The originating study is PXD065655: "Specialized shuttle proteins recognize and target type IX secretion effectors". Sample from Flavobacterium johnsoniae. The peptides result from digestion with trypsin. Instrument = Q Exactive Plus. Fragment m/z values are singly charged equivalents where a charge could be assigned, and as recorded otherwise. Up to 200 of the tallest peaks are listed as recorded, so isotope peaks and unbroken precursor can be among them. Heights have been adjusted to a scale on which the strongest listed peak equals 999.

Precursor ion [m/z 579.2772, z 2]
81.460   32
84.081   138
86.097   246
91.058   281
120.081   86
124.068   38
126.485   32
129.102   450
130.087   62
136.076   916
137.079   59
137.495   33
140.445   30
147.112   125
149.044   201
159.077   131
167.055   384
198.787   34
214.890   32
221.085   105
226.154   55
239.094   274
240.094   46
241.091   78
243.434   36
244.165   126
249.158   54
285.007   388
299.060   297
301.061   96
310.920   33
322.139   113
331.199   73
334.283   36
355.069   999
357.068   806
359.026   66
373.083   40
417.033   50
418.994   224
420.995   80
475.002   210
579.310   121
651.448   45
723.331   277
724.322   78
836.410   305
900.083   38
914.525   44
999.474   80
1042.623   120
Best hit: TGYINYDSPK
Assignment confidence: 99%
Molecular formula: C52H76N12O18
Monoisotopic mass: 1156.5401 Da
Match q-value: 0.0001
Neutral mass: 1156.540 Da
Assigned peaks:
  84.081 Imm-K-NH3
  86.097 Imm-L/I
  129.102 y(1)-H2O
  130.087 y(1)-NH3
  136.076 Imm-Y
  137.079 Imm-Y+i
  147.112 y(1)
  159.077 b(2)
  226.154 y(2)-H2O
  244.165 y(2)
  322.139 b(3)
  331.199 y(3)
  723.331 y(6)
  836.410 y(7)
  999.474 y(8)